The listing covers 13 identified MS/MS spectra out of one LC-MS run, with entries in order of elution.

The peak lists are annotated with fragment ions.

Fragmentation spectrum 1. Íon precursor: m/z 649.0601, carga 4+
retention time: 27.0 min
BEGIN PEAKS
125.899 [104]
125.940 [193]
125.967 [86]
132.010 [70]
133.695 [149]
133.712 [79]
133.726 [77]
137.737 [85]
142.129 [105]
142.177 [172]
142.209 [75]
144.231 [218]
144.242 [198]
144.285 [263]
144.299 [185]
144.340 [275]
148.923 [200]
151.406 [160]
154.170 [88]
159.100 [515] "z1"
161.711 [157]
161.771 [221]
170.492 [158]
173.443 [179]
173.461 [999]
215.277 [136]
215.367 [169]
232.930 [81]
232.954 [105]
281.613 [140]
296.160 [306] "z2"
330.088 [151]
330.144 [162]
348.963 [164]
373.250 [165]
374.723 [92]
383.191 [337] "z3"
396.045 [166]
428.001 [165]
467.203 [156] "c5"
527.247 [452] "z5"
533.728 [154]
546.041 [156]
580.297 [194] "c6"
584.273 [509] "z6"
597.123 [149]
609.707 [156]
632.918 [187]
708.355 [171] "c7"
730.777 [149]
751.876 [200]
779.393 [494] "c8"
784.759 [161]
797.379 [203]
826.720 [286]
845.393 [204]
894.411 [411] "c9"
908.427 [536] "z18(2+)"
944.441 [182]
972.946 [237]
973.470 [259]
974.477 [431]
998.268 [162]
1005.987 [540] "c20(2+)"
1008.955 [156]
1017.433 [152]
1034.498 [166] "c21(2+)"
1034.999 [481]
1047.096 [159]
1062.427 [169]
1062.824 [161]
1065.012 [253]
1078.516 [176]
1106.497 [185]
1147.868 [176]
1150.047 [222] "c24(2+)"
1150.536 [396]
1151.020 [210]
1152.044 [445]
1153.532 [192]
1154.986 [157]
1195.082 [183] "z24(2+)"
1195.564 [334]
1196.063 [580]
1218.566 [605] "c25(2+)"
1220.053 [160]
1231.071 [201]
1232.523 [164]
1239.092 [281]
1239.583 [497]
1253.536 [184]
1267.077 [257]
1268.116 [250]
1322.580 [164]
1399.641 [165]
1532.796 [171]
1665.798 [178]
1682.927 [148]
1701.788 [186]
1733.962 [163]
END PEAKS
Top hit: TSSSSLQADQANNNAPGPRPGSGSHR
Confidence: strong, 90%
Not ruled out: -

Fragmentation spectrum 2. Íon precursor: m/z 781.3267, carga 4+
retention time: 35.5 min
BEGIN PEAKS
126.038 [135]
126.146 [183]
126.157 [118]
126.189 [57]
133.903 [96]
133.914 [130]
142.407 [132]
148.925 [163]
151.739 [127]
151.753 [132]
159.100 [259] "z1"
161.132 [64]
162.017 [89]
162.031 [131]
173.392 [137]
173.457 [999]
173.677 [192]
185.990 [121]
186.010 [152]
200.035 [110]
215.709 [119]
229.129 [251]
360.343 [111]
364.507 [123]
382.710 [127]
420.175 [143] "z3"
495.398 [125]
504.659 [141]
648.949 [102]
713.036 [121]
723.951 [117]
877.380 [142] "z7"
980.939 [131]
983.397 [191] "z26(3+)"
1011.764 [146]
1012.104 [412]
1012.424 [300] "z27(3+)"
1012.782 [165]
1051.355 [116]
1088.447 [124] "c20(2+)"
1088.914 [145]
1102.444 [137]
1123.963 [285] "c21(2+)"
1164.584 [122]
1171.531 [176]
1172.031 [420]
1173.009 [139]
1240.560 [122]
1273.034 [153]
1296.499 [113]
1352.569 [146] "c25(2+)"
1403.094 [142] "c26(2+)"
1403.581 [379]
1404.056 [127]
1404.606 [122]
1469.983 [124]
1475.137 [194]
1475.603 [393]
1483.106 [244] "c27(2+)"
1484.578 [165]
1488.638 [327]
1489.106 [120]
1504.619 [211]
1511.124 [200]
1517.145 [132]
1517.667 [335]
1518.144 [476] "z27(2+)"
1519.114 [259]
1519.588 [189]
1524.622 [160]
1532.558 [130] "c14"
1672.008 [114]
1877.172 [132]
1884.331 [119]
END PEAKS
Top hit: ASQEAEGC(+57.02)SHC(+57.02)PSNSRSPSEASPIC(+57.02)TC(+57.02)R
Confidence: strong, 90%
Not ruled out: -

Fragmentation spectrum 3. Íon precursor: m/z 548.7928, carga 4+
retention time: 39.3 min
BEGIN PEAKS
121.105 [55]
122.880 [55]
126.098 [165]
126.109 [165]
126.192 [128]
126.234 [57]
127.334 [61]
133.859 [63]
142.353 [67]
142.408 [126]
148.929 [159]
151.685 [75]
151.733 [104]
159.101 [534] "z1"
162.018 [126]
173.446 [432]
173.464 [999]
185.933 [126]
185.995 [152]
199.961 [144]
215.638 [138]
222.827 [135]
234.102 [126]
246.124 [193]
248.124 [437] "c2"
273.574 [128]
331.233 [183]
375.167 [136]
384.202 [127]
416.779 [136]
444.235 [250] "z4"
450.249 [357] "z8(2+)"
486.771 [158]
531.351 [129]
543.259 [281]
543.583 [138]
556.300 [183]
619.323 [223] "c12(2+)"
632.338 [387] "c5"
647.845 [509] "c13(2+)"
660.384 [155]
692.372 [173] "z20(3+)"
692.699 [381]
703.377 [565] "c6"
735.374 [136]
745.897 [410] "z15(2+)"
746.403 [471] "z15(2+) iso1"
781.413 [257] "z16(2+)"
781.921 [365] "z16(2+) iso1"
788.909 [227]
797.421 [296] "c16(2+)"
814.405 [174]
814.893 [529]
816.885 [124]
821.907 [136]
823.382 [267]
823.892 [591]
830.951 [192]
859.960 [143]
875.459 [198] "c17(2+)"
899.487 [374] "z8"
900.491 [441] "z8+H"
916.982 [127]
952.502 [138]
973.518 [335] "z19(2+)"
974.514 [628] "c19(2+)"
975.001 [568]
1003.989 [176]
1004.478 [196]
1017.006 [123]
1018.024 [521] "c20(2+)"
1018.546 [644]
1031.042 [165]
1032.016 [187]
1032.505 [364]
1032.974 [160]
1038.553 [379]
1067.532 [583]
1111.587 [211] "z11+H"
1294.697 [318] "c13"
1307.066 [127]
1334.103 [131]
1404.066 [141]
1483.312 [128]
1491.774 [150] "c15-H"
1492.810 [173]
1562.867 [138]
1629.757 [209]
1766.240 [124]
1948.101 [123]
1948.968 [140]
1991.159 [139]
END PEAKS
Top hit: TEEVRASPVPGPGTPTRTPSR
Confidence: very strong, 99%
Not ruled out: -

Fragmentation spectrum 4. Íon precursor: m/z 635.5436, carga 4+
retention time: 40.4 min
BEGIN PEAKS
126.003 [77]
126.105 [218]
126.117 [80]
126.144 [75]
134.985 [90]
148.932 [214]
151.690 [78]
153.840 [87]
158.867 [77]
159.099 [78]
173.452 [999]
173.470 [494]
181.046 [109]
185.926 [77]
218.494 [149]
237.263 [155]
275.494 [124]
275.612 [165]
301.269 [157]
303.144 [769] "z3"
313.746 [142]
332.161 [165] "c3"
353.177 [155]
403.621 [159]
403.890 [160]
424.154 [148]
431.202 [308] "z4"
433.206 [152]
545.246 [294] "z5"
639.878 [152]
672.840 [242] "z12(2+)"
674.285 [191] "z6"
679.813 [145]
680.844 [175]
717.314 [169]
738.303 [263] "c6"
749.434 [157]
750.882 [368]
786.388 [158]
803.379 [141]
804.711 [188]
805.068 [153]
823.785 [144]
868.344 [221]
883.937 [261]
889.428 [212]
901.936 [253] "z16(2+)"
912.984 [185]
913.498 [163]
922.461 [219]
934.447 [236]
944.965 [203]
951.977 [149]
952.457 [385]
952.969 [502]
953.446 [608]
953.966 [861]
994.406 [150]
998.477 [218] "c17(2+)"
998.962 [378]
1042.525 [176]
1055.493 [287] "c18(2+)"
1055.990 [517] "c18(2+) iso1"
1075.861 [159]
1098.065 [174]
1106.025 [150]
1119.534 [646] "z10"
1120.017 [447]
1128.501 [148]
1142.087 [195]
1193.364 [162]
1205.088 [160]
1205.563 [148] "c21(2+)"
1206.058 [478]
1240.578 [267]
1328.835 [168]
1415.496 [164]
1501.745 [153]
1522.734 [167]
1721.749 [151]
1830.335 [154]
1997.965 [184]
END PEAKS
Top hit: EANNYEETLDKPTSRTENQDGK
Confidence: strong, 90%
Not ruled out: -

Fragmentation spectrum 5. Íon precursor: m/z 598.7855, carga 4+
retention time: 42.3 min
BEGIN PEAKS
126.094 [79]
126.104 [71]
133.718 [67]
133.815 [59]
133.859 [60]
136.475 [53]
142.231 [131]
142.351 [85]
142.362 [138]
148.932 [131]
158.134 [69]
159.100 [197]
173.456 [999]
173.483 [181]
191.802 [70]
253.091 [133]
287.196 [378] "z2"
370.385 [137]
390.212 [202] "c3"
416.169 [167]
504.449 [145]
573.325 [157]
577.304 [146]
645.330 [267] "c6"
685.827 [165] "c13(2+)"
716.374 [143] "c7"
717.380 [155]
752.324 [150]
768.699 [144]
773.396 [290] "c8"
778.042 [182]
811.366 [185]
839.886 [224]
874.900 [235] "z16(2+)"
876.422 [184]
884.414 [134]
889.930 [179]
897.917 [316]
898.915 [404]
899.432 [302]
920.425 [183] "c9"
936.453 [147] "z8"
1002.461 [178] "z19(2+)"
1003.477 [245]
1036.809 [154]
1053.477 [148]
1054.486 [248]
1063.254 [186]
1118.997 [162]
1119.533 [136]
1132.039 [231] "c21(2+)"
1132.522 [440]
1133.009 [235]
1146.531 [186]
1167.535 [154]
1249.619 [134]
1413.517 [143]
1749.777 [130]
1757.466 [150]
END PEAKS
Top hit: DRTAPSAGM(+15.99)QPQPSLC(+57.02)SSAMRK
Confidence: strong, 90%
Not ruled out: -

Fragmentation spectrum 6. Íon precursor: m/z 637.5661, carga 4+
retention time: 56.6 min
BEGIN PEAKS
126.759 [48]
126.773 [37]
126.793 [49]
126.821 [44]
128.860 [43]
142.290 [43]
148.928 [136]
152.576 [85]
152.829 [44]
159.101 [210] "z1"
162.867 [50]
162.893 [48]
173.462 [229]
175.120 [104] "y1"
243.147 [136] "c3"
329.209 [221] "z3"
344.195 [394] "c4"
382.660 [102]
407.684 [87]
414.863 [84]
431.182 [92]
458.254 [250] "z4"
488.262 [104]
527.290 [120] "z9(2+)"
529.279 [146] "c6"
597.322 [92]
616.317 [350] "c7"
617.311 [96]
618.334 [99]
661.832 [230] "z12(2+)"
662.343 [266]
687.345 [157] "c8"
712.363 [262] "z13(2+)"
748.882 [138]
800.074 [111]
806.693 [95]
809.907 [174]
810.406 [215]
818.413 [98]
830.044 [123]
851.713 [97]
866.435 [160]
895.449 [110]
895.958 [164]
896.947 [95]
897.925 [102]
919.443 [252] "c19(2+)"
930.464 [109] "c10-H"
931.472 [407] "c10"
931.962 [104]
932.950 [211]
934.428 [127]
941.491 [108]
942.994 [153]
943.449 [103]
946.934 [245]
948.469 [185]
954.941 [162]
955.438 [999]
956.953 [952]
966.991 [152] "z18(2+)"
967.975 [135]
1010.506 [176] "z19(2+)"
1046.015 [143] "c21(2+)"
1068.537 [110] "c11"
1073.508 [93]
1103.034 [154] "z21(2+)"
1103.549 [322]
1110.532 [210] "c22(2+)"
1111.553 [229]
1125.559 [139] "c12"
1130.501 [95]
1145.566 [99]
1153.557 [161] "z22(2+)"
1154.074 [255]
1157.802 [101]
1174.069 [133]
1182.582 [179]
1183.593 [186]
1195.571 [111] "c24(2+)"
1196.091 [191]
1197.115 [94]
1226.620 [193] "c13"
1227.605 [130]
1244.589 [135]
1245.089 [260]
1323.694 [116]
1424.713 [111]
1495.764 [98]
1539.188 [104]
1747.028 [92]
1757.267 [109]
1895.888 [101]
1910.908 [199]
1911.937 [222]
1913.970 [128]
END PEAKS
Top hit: APGTQGSAMLHGTGPDNVERPEVAR
Confidence: very strong, 99%
Not ruled out: -

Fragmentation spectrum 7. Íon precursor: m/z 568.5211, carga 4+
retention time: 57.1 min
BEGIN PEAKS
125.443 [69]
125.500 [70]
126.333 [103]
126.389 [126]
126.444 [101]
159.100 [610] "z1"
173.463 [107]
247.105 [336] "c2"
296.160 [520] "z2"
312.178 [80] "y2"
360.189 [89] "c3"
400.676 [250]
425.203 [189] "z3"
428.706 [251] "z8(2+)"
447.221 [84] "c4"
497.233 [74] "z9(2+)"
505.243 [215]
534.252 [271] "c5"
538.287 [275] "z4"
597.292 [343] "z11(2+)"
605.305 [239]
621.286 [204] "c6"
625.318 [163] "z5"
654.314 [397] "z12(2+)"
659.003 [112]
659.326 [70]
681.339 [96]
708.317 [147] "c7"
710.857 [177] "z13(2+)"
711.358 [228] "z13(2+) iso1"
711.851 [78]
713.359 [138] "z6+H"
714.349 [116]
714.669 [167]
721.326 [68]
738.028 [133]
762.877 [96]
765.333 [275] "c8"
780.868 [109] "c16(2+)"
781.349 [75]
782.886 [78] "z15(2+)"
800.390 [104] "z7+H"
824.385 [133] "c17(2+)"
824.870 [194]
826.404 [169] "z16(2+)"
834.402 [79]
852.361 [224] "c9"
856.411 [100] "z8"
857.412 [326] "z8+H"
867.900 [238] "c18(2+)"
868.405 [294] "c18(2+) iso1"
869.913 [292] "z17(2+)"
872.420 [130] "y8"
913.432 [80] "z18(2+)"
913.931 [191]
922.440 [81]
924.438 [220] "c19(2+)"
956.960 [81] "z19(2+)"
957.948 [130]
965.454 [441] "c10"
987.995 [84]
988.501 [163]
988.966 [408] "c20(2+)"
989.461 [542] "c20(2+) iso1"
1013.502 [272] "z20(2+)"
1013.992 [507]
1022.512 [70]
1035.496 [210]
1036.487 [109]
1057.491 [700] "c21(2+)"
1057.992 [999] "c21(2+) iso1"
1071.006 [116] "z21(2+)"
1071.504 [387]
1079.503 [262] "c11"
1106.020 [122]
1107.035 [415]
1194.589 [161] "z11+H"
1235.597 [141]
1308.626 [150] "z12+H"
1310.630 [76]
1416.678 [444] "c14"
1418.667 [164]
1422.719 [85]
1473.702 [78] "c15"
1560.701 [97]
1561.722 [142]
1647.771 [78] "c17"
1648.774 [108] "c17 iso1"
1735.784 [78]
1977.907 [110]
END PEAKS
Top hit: NDLSSSSGSLNLSHGSSSLEHR
Confidence: very strong, 99%
Not ruled out: -

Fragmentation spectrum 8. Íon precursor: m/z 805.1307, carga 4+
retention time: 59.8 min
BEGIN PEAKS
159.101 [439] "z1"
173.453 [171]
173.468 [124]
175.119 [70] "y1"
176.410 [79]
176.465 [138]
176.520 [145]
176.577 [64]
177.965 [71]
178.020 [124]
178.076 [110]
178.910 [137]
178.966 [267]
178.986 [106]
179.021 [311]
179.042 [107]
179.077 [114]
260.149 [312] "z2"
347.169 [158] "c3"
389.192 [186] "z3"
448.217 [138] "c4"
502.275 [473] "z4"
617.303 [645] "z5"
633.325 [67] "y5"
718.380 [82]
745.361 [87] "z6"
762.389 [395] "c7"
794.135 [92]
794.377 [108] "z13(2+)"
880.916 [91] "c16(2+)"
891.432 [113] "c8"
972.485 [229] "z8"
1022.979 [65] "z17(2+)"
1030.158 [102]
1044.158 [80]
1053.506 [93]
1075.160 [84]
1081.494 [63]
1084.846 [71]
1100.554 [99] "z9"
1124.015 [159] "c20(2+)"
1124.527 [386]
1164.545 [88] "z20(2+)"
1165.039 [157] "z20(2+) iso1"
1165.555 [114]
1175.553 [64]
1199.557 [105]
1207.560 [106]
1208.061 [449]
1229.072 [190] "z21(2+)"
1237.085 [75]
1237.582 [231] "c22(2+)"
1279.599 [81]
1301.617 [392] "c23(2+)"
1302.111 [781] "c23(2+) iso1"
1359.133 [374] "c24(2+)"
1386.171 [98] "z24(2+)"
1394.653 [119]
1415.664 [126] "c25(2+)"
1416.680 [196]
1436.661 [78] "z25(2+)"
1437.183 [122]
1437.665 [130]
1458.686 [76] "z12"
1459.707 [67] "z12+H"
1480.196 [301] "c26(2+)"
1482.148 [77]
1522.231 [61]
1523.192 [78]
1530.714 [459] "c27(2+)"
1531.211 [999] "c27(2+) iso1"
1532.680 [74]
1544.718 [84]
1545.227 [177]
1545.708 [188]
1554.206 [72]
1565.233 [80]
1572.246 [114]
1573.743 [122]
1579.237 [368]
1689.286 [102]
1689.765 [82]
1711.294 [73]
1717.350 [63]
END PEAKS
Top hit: NQSTGTREAPDTAEREETQQQVQDLETR
Confidence: very strong, 98%
Not ruled out: -

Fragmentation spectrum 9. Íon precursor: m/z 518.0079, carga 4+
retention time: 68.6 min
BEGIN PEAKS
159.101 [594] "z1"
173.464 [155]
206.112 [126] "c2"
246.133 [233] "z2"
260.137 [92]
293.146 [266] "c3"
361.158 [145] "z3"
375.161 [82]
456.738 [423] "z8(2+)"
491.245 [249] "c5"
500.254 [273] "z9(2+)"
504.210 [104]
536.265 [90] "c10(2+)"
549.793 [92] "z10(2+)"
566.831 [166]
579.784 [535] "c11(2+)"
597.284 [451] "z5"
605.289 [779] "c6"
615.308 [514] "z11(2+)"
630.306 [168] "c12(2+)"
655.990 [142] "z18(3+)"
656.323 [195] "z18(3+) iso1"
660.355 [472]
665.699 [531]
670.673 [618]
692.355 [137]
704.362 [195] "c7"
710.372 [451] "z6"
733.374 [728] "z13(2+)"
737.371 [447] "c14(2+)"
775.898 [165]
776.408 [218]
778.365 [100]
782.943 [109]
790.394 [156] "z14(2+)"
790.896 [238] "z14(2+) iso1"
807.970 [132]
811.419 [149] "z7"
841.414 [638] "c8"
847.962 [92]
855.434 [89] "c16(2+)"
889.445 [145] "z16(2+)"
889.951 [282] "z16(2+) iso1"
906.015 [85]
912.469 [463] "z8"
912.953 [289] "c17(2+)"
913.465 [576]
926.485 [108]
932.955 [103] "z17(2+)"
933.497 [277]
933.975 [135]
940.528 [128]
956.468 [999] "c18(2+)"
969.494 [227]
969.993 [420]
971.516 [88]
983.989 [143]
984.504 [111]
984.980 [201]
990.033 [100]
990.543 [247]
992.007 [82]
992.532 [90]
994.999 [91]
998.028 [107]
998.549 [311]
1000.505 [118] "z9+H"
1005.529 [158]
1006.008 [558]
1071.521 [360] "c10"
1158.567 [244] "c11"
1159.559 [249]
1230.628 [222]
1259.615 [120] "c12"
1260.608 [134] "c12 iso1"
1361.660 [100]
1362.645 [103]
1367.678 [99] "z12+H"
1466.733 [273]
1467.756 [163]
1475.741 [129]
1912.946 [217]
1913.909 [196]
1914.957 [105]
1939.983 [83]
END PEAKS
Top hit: STSTPNVHMVSTTLHVDSR
Confidence: very strong, 99%
Not ruled out: -

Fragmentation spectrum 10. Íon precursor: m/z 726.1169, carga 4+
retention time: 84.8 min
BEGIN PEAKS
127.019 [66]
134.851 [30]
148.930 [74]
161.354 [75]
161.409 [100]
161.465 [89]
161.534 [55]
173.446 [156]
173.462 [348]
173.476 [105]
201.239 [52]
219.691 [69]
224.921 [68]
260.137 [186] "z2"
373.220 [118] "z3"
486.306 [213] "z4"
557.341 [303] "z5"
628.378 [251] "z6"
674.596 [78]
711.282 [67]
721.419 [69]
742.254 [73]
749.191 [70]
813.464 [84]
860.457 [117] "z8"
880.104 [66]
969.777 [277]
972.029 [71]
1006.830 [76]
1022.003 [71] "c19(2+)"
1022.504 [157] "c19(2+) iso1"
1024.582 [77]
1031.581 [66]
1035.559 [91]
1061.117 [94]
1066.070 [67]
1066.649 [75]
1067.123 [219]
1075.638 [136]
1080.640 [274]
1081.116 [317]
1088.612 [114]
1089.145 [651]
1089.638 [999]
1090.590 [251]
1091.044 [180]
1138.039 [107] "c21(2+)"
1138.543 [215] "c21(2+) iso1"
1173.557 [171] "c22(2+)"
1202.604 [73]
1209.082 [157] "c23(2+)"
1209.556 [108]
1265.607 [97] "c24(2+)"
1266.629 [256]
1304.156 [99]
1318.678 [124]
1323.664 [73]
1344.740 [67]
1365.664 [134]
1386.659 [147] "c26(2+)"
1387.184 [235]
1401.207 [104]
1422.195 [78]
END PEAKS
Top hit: SYSTESYGASQTRPVSARPTMAALLEK
Confidence: strong, 90%
Not ruled out: -

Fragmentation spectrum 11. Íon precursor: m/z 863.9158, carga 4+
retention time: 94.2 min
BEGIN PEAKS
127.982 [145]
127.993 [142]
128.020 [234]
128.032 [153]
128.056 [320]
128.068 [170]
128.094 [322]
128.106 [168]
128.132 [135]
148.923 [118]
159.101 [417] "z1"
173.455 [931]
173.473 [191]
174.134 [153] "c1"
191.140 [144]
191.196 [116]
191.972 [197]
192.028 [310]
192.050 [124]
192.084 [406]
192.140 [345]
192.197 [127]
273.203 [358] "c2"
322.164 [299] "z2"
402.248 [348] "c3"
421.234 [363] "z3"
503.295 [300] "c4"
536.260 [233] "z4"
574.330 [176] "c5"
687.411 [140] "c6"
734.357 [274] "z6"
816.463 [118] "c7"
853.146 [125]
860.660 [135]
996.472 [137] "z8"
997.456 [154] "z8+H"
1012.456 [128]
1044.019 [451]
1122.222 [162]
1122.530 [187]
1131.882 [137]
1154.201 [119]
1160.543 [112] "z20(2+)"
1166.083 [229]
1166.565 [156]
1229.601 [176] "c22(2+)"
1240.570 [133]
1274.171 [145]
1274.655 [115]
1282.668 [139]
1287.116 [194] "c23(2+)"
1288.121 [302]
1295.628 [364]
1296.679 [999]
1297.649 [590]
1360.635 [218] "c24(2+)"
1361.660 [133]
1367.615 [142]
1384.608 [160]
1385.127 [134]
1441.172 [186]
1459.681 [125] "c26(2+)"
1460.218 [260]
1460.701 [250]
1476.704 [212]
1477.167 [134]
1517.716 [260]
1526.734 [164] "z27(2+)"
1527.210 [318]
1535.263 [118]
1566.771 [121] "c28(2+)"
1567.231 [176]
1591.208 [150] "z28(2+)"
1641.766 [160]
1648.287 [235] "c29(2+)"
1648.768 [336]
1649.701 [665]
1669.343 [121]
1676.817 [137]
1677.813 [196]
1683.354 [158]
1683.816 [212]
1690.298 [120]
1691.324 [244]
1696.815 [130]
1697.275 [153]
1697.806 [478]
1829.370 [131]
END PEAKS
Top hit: RVETALEAC(+57.02)SLPSSRNDSIPQEDFTPDVYR
Confidence: very strong, 99%
Not ruled out: -

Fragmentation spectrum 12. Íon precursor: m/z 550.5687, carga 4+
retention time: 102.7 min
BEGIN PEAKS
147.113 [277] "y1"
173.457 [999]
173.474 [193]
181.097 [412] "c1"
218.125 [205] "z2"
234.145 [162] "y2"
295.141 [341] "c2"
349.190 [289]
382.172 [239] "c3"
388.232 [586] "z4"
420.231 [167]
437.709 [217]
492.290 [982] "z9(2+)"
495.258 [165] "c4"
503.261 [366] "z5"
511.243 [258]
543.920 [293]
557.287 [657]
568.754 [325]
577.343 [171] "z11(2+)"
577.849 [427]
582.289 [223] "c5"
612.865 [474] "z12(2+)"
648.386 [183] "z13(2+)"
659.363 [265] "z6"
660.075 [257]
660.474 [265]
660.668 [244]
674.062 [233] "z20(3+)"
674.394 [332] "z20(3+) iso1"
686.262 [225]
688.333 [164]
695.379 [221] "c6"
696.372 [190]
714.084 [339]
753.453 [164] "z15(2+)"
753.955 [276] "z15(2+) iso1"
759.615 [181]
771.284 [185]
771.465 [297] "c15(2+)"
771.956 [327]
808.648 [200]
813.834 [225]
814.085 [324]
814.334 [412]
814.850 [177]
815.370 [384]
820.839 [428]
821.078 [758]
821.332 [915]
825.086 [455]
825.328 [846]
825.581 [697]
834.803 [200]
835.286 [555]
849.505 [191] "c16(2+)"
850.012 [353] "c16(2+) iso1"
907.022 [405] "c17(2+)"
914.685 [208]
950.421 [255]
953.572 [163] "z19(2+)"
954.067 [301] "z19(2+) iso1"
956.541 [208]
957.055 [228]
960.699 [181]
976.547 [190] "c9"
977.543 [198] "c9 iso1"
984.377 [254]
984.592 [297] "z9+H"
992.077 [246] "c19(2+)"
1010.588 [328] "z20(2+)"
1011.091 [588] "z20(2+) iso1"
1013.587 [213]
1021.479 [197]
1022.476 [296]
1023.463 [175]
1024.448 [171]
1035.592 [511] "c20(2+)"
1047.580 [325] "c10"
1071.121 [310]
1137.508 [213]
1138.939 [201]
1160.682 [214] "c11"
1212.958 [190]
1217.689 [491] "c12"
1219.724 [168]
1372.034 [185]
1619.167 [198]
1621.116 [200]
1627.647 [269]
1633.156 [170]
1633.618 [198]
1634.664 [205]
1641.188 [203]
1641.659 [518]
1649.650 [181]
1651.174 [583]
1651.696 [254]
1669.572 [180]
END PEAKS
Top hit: YNSLSILPAALGKPVRDVASK
Confidence: very strong, 99%
Not ruled out: -

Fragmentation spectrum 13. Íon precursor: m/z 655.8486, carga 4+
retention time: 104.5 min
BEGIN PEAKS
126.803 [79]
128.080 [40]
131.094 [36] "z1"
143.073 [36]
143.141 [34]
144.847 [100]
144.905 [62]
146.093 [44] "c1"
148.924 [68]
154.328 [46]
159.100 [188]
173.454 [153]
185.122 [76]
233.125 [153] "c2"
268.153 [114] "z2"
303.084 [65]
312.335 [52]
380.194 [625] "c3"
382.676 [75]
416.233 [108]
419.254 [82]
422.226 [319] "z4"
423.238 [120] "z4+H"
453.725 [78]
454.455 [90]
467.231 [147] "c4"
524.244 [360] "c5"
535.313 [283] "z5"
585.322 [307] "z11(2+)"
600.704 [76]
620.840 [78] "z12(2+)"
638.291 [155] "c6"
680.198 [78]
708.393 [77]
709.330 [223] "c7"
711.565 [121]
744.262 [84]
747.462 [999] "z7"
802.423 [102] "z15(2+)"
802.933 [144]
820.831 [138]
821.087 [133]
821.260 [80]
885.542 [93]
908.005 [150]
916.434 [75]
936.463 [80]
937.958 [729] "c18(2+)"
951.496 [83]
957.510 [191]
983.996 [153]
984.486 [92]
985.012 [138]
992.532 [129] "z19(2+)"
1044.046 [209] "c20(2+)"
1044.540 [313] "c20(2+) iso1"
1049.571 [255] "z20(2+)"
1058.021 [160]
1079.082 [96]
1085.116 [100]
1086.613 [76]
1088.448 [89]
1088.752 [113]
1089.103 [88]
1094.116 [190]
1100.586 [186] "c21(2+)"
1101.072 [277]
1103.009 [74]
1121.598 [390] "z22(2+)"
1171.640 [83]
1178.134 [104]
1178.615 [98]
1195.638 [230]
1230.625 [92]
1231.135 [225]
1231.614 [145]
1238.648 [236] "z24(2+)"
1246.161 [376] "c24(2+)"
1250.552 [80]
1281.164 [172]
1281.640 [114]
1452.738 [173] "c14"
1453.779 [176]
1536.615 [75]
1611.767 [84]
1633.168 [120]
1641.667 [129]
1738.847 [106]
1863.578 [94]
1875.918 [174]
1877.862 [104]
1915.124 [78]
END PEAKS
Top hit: QSFSGNAVIPSIYANGNHLVLGPHK
Confidence: very strong, 99%
Not ruled out: -

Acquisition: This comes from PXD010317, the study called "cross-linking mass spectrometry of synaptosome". This sample is of Mus musculus origin. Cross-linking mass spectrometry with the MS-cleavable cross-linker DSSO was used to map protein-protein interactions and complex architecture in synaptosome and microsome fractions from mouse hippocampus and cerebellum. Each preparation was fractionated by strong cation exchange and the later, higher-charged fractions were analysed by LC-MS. Sample details: run type: fraction series; strain: C57BL/6; material: cerebellum; extract: synaptosome fraction; treatment: DSSO cross-linking; fraction: SCX fraction 17. Proteolysis was carried out with trypsin. Setup: LTQ Orbitrap Elite, ETD.